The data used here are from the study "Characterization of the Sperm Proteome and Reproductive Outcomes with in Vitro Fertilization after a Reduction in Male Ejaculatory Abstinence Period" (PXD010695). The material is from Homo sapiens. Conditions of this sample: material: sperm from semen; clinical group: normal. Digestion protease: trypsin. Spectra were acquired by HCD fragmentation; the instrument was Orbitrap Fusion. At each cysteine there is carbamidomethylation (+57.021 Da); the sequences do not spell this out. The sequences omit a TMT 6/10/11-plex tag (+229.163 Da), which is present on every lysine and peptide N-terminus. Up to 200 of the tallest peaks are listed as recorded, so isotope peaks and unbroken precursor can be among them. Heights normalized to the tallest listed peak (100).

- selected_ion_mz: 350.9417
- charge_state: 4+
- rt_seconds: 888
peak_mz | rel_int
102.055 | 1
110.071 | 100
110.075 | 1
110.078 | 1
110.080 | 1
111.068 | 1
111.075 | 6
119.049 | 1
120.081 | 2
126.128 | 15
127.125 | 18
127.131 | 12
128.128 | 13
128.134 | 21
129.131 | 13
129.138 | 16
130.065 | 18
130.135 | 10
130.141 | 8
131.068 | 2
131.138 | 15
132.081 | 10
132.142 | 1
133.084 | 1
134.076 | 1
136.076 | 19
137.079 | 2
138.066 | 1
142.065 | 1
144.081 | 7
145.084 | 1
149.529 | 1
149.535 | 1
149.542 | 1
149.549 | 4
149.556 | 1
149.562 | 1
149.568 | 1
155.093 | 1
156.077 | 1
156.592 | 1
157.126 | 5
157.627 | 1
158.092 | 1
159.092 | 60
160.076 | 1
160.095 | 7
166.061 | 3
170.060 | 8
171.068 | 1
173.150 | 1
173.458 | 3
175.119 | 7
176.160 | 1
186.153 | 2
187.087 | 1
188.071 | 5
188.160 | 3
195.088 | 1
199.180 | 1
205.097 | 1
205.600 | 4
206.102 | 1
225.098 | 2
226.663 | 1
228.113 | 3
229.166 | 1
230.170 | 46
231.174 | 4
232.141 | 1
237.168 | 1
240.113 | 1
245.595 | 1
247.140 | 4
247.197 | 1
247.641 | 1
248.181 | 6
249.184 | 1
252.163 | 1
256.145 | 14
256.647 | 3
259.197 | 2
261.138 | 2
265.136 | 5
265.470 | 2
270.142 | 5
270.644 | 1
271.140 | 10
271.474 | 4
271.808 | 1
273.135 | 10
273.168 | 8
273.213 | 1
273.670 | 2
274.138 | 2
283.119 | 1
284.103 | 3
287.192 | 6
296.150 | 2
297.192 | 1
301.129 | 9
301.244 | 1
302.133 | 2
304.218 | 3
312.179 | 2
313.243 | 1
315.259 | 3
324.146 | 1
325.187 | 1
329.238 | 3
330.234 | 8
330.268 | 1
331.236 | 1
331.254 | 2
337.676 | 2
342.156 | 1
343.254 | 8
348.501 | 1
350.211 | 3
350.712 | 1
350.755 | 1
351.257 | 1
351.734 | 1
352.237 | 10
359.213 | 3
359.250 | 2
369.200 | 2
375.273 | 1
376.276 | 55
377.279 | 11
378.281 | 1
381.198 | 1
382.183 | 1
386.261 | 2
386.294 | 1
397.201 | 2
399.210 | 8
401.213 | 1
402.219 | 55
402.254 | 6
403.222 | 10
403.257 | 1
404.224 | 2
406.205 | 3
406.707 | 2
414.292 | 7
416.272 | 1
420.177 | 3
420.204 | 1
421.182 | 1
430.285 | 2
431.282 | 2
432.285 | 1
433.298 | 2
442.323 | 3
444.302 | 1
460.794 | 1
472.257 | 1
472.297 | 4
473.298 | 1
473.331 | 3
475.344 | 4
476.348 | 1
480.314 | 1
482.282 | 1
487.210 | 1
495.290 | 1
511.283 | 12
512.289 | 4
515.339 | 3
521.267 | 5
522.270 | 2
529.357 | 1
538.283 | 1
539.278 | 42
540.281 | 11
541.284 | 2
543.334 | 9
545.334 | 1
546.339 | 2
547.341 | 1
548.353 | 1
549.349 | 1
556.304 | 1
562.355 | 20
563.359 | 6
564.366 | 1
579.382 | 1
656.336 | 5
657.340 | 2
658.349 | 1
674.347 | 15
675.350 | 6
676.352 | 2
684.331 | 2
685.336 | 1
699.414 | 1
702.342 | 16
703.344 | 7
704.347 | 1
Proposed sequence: GDHYHWK, probability 0.99
Elemental formula: C60[13C]8H95N15[15N]2O15
Theoretical neutral mass: 1399.7403 Da
Precursor mass error: -1.8 ppm
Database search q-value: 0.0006
Source protein: EF-hand domain-containing protein 1 (EFHC1, Q5JVL4)
Residues: 160-166
Neutral mass: 1399.738 Da
Assignments: 110.071 = immonium H, 159.092 = immonium W, 402.219 = b2, 376.276 = y1, 230.170 = tag ion, 539.278 = b3, 128.134 = tag reporter, 562.355 = y2, 136.076 = immonium Y, 127.125 = tag reporter, 702.342 = b4, 129.138 = tag reporter, 126.128 = tag reporter, 674.347 = a4, 131.138 = tag reporter, 129.131 = tag reporter, 128.128 = tag reporter, 511.283 = a3, 127.131 = tag reporter, 540.281 = b3 13C, 377.279 = y1 13C, 273.135 = int HY-CO, 130.135 = tag reporter, 403.222 = b2 13C, 301.129 = int HY, 273.168 = y2-NH3²⁺, 130.141 = tag reporter, 160.095 = immonium W 13C, 703.344 = b4 13C, 287.192 = b1, 563.359 = y2 13C, 675.350 = a4 13C, 521.267 = b3-H2O, 270.142 = b3²⁺, 231.174 = tag ion 13C, 512.289 = a3 13C, 259.197 = a1, 541.284 = b3 13C2, 137.079 = immonium Y 13C, 404.224 = b2 13C2, 261.138 = b3-H2O²⁺, 522.270 = b3-H2O 13C, 273.670 = y2-NH3²⁺ 13C, 296.150 = int HW-CO, 359.250 = y1-NH3, 302.133 = int HY 13C, 684.331 = b4-H2O, 676.352 = a4 13C2, 324.146 = int HW, 270.644 = b3²⁺ 13C, 545.334 = y2-NH3, 704.347 = b4 13C2, 378.281 = y1 13C2, 420.204 = b5²⁺, 564.366 = y2 13C2, 699.414 = y3, 685.336 = b4-H2O 13C, 487.210 = int YHW, 132.142 = tag reporter 13C